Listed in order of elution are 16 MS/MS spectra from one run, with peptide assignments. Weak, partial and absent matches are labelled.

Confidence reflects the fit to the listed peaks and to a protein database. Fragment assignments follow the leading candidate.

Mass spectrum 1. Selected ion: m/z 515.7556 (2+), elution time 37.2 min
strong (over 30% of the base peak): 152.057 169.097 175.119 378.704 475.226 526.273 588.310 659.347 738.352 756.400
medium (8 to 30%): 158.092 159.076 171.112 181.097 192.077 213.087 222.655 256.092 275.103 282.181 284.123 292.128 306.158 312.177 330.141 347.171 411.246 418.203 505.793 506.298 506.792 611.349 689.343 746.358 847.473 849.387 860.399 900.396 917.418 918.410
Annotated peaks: 175.119 y1 +R | 312.177 y2 +H | 411.246 y3 +V | 526.273 y4 +D | 746.358 y6 +GY | 860.399 y7 +N | 917.418 y8 +G | 171.112 b2 +LG | 158.092 y1-NH3 | 900.396 y8-NH3
Candidate peptides:
  LGNGYDVHR (near certain)

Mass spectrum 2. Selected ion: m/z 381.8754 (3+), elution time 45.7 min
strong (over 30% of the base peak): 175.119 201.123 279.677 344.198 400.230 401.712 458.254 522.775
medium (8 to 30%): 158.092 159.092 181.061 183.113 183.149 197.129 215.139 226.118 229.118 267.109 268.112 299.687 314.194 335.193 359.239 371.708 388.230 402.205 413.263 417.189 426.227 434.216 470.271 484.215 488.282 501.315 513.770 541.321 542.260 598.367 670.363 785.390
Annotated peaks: 175.119 y1 +R | 279.677 y5²⁺ | 344.198 y6²⁺ +E | 401.712 y7²⁺ +D | 458.254 y8²⁺ +L | 522.775 y9²⁺ +E | 229.118 b2 +VE | 158.092 y1-NH3 | 314.194 y2-NH3 | 413.263 y3-NH3 | 541.321 y5-NH3 | 670.363 y6-NH3 | 335.193 y6-H2O²⁺ | 785.390 y7-NH3 | 513.770 y9-H2O²⁺ | 201.123 a2
Candidate peptides:
  VELDEGAVRR (near certain)

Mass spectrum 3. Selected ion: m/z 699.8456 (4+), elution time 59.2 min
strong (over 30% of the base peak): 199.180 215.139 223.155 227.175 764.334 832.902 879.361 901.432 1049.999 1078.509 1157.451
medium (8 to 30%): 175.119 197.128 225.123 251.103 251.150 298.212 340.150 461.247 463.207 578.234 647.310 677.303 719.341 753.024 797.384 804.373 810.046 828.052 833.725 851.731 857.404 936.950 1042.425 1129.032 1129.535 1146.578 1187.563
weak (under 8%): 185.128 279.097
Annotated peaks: 175.119 y1 +R | 461.247 y4 +ATN | 647.310 y6 +GE | 1187.563 y11 | 797.384 y14²⁺ +YSR | 832.902 y15²⁺ +A | 901.432 y16²⁺ +H | 936.950 y17²⁺ +A | 1049.999 y19²⁺ +PE | 1078.509 y20²⁺ +G | 719.341 y20³⁺ | 1129.032 y21²⁺ +T | 753.024 y21³⁺ | 810.046 y23³⁺ +GN | 833.725 y24³⁺ +A | 857.404 y25³⁺ +A | 227.175 b2 +LL | 298.212 b3 +A | 199.180 a2 | 185.128 internal LA | 251.103 internal YS | 1129.535 y21²⁺ M+1
Candidate peptides:
  LLAAGNTGPEAHAYSRPSQVEGEATNR (near certain)
Apparently also in the isolation window: EIDYDSVDQC[+57.0215]R, 2+, precursor 700.29. Ions: 463.207 y3 | 578.234 y4 | 677.303 y5 | 764.334 y6 | 879.361 y7 | 1042.425 y8 | 1157.451 y9

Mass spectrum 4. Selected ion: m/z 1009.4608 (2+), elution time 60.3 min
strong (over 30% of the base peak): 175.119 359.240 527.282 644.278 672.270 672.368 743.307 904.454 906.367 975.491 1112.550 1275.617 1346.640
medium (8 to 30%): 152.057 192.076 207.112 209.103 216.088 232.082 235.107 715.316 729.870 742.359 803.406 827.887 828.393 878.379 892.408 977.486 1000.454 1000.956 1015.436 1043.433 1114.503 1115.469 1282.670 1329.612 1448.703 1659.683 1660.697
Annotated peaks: 175.119 y1 +R | 359.240 y3 +AL | 672.368 y6 +PTD | 803.406 y7 +M | 904.454 y8 +T | 975.491 y9 +A | 1112.550 y10 +H | 1275.617 y11 +Y | 1346.640 y12 +A | 742.359 y13²⁺ +H | 827.887 y16²⁺ +GGG | 892.408 y17²⁺ +E | 235.107 b2 +AY | 672.270 b7 | 743.307 b8 +A | 906.367 b9 +Y | 1043.433 b10 +H | 1659.683 b16 | 1329.612 y12-NH3 | 207.112 a2 | 644.278 a7 | 715.316 a8 | 878.379 a9 | 1015.436 a10 | 1000.454 p-H2O²⁺ | 1000.956 p-NH3²⁺ | 209.103 internal HA | 828.393 y16²⁺ M+1 | 1660.697 b16 M+1
Candidate peptides:
  AYEGGGHAYHATMPTDALR (near certain)

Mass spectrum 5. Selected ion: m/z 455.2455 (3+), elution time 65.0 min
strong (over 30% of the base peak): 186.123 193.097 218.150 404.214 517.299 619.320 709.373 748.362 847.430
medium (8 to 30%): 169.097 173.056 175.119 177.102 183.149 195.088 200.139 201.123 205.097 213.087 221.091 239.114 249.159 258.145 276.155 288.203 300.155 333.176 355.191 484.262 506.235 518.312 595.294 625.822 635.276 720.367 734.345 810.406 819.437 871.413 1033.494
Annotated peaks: 218.150 y2 +AK | 333.176 y3 +D | 404.214 y4 +A | 517.299 y5 +L | 625.822 y11²⁺ | 619.320 b5 | 748.362 b6 +E | 847.430 b7 +V | 200.139 y2-H2O | 201.123 y2-NH3 | 249.159 a2 | 720.367 a6 | 819.437 a7 | 300.155 internal LAD | 506.235 internal YRAD
Candidate peptides:
  IYRADEVLADAK (near certain)

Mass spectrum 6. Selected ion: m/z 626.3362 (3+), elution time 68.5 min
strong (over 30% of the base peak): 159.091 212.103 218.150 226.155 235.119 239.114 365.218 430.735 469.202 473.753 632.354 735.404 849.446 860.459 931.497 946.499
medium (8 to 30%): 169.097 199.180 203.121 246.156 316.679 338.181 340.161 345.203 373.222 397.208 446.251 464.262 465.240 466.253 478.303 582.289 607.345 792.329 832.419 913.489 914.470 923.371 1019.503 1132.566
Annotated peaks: 218.150 y2 +AK | 365.218 y3 +F | 478.303 y4 +L | 607.345 y5 +E | 735.404 y6 +Q | 849.446 y7 +N | 946.499 y8 +P | 473.753 y8²⁺ | 1132.566 y10 +DA | 226.155 b2 +KP | 464.262 b4 +HT | 632.354 b6 +PA | 316.679 b6²⁺ | 373.222 b7²⁺ +L | 860.459 b8 +D | 430.735 b8²⁺ | 931.497 b9 +A | 466.253 b9²⁺ | 832.419 y7-NH3 | 465.240 y8-NH3²⁺ | 345.203 b3-H2O | 446.251 b4-H2O | 913.489 b9-H2O | 914.470 b9-NH3 | 169.097 internal PA | 212.103 internal PN | 235.119 internal PH | 239.114 internal HT | 340.161 internal PNQ | 397.208 internal PALD | 469.202 internal PNQE | 582.289 internal PNQEL
Candidate peptides:
  KPHTPALDAPNQELFAK (near certain)

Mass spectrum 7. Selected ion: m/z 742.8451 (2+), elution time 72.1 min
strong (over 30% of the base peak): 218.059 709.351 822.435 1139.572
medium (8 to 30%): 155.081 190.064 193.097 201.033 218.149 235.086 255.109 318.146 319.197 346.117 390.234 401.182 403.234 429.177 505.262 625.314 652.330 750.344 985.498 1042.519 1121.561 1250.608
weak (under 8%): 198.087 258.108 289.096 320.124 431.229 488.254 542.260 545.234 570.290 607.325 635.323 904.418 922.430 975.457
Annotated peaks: 218.149 y2 +AK | 319.197 y3 +T | 390.234 y4 +A | 505.262 y5 +D | 652.330 y6 +F | 709.351 y7 +G | 822.435 y8 +I | 985.498 y9 +Y | 1042.519 y10 +G | 1139.572 y11 +P | 570.290 y11²⁺ | 218.059 b2 +GC[+57.0215] | 346.117 b3 +Q | 1121.561 y11-H2O | 1250.608 y12-NH3 | 625.314 y12-H2O²⁺ | 190.064 a2 | 155.081 internal PG | 289.096 internal C[+57.0215]Q | 318.146 internal PGY | 320.124 internal GFD | 431.229 internal PGYI | 488.254 internal PGYIG | 635.323 internal PGYIGF
Candidate peptides:
  GC[+57.0215]QPGYIGFDATAK (near certain)

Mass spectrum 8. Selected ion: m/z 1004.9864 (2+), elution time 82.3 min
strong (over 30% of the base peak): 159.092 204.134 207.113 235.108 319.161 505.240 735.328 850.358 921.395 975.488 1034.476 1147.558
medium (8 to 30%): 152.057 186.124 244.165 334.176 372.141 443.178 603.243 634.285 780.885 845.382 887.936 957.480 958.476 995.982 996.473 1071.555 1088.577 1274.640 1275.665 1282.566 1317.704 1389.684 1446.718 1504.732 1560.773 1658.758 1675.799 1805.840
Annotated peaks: 204.134 y2 +GK | 319.161 y3 +D | 505.240 y4 +W | 634.285 y5 +E | 735.328 y6 +T | 850.358 y7 +D | 921.395 y8 +A | 1034.476 y9 +I | 1147.558 y10 +L | 1275.665 y11 +K | 1389.684 y12 +N | 1446.718 y13 +G | 1560.773 y14 +N | 780.885 y14²⁺ | 1675.799 y15 +D | 887.936 y16²⁺ +V | 235.108 b2 +AY | 334.176 b3 +V | 975.488 b9 | 1088.577 b10 +I | 1274.640 b12 +AD | 1504.732 b14 +TE | 1805.840 b16 +WD | 186.124 y2-H2O | 1658.758 y15-NH3 | 603.243 b6-NH3 | 845.382 b8-NH3 | 957.480 b9-H2O | 958.476 b9-NH3 | 1071.555 b10-NH3 | 207.113 a2 | 995.982 p-H2O²⁺ | 996.473 p-NH3²⁺ | 159.092 immonium W
Candidate peptides:
  AYVDNGNKLIADTEWDGK (near certain)

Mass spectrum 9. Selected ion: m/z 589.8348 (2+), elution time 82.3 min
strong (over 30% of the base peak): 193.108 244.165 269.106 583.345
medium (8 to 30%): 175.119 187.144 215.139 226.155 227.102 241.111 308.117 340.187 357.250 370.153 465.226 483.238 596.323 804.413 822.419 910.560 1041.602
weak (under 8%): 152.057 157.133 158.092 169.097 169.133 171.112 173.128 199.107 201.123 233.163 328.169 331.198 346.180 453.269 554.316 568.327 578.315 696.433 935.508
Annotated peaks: 244.165 y2 +PK | 357.250 y3 +L | 583.345 y5 +PE | 696.433 y6 +L | 910.560 y8 +TI | 1041.602 y9 +M | 269.106 b2 +HM | 370.153 b3 +T | 483.238 b4 +I | 596.323 b5 +L | 822.419 b7 +PE | 935.508 b8 +L | 226.155 y2-H2O | 465.226 b4-H2O | 578.315 b5-H2O | 804.413 b7-H2O | 241.111 a2 | 568.327 a5 | 187.144 internal TI-CO | 199.107 internal PE-CO | 215.139 internal TI | 227.102 internal PE | 328.169 internal MTI-H2O | 340.187 internal LPE | 346.180 internal MTI | 453.269 internal ILPE
Candidate peptides:
  HMTILPELPK (near certain)

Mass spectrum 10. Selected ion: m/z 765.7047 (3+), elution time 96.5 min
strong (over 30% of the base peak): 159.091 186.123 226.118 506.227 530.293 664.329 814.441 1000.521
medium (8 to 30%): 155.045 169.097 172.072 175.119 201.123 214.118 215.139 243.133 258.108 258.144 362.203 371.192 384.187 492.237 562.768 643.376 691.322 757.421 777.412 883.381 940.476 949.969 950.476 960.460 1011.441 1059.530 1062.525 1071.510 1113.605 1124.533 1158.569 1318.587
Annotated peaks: 362.203 y3 +SQK | 530.293 y5 +PA | 643.376 y6 +L | 757.421 y7 +N | 814.441 y8 +G | 1000.521 y9 +W | 1113.605 y10 +L | 949.969 y17²⁺ | 1062.525 y19²⁺ +PQ | 172.072 b2 +GN | 258.144 y2-NH3 | 155.045 b2-NH3 | 169.097 internal PA | 226.118 internal PQ | 384.187 internal PASQ | 159.091 immonium W | 950.476 y17²⁺ M+1
Candidate peptides:
  GNPQGQMHGFQLWGNLPASQK (very likely)
Apparently also in the isolation window: NVC[+57.0215]SMYLPTDFGK, 2+, precursor 766.35. Ions: 214.118 b2 | 664.329 y6 | 777.412 y7 | 940.476 y8 | 1071.510 y9 | 1318.587 y11

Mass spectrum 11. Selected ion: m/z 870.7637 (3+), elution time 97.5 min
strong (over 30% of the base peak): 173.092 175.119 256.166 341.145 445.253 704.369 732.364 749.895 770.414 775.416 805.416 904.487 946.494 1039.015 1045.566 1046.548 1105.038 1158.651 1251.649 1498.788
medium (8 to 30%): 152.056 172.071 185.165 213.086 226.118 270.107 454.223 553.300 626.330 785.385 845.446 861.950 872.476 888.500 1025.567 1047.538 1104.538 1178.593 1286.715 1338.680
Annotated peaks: 175.119 y1 +R | 770.414 y8 | 1039.015 y20²⁺ | 1104.538 y21²⁺ +M | 256.166 b3 +AAL | 1105.038 y21²⁺ M+1
Candidate peptides:
  AALFMPQDGRAEPQWAAPAVAEGAR (toss-up)
Apparently also in the isolation window: KLPDGALVTLTADAAAGR, 2+, precursor 870.48. Ions: 445.253 y5 | 732.364 y8 | 845.446 y9 | 946.494 y10 | 1045.566 y11 | 1158.651 y12 | 1286.715 y14 | 1498.788 y16

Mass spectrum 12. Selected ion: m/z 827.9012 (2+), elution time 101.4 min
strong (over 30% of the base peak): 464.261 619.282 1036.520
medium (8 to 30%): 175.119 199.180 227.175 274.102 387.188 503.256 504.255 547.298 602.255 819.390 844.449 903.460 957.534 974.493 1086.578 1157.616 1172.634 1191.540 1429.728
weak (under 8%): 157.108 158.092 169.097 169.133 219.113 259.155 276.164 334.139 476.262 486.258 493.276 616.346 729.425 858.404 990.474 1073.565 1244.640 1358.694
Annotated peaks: 175.119 y1 +R | 464.261 y4 +AFA | 1036.520 y10 | 504.255 b4 | 619.282 b5 +D | 858.404 b8 +PAA | 1191.540 b11 +FAD | 157.108 y1-H2O | 158.092 y1-NH3 | 602.255 b5-NH3 | 476.262 a4 | 819.390 p-NH3²⁺ | 169.097 internal PA | 219.113 internal FA | 334.139 internal FAD
Candidate peptides:
  RFAEDPAAFADAFAR (very likely)

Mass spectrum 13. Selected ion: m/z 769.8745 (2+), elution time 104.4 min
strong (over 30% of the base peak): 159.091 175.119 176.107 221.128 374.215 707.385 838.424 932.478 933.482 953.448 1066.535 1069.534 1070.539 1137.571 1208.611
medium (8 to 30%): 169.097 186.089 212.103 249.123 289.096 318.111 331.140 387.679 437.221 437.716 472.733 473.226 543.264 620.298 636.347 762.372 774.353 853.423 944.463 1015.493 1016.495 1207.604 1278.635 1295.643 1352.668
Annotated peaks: 175.119 y1 +R | 374.215 y4 +AAG | 636.347 y6 +YV | 707.385 y7 +A | 838.424 y8 +M | 953.448 y9 +D | 1066.535 y10 +L | 1137.571 y11 +A | 1208.611 y12 +A | 1295.643 y13 +S | 1352.668 y14 +G | 331.140 b3 +WGS | 318.111 internal DMA | 159.091 immonium W
Candidate peptides:
  WGSAALDMAYVAAGR (near certain)

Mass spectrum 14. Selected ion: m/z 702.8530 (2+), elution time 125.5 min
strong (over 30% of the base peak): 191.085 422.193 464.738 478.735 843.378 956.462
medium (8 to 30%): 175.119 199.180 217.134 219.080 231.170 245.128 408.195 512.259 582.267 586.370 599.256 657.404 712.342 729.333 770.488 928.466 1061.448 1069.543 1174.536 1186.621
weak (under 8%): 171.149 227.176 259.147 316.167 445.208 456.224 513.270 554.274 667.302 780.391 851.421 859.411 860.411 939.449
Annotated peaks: 231.170 y2 +LV | 1186.621 y10 | 219.080 b2 +SM | 1061.448 b9 | 1174.536 b10 +L | 191.085 a2
Candidate peptides:
  SMPFAEHFNLLV (very likely)

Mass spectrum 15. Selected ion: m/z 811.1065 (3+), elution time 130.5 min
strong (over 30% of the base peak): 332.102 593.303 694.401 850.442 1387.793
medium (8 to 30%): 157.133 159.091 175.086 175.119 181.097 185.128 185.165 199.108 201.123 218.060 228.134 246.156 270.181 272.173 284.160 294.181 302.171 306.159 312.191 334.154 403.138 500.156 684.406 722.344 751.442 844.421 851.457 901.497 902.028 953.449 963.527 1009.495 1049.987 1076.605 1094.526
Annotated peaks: 175.119 y1 +R | 593.303 y5 | 722.344 y6 +E | 850.442 y7 +K | 963.527 y8 +L | 1076.605 y9 +L | 1387.793 y12 +PTL | 694.401 y12²⁺ | 218.060 b2 +C[+57.0215]G | 332.102 b3 +N | 403.138 b4 +A | 500.156 b5-NH3 | 181.097 internal PT-H2O | 199.108 internal PT | 201.123 internal SL | 228.134 internal NL | 284.160 internal LTS-H2O | 294.181 internal IPT-H2O | 302.171 internal LTS | 312.191 internal IPT
Candidate peptides:
  C[+57.0215]GNANLTSLIPTLLLKEPYASR (very likely)

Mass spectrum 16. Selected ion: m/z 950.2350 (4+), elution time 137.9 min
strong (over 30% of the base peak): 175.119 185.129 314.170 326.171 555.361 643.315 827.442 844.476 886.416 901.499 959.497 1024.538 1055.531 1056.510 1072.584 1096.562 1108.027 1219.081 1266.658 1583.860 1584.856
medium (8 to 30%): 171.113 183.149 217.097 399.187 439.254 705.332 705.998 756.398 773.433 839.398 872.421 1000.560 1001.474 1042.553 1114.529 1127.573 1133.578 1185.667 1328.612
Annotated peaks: 175.119 y1 +R | 555.361 y5 | 773.433 y7 +SM | 844.476 y8 +A | 959.497 y9 +D | 1072.584 y10 +I | 1185.667 y11 +I | 1583.860 y15 | 1096.562 y30³⁺ | 705.998 b19³⁺ | 1108.027 b20²⁺ +V | 756.398 y7-NH3 | 827.442 y8-NH3 | 901.499 y17-H2O²⁺ | 399.187 internal VPSD | 1584.856 y15 M+1
Candidate peptides:
  ADRPAMYMVDSDKGITNLHVPSDVIIDASMPAVIR (very likely)

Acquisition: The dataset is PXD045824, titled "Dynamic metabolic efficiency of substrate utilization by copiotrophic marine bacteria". Organisms in this study: Alteromonas macleodii and Ruegeria pomeroyi DSS-3. Two copiotrophic marine bacteria, Ruegeria pomeroyi DSS-3 and Alteromonas macleodii MIT1002, were grown in batch culture on glucose, acetate, or both at equal carbon equivalents. Growth, uptake, respiration and gene and protein expression were followed through the growth cycle to understand determinants of bacterial growth and carbon use efficiency. Proteomes of biological triplicates were measured by label-free LC-MS/MS. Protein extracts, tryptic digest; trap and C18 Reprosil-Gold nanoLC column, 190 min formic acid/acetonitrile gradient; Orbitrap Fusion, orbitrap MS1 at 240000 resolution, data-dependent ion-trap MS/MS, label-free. Conditions of this sample: strain: DSS-3; material: cells; medium: glucose + acetate. The peptides result from digestion with trypsin. Which instrument? Orbitrap Fusion.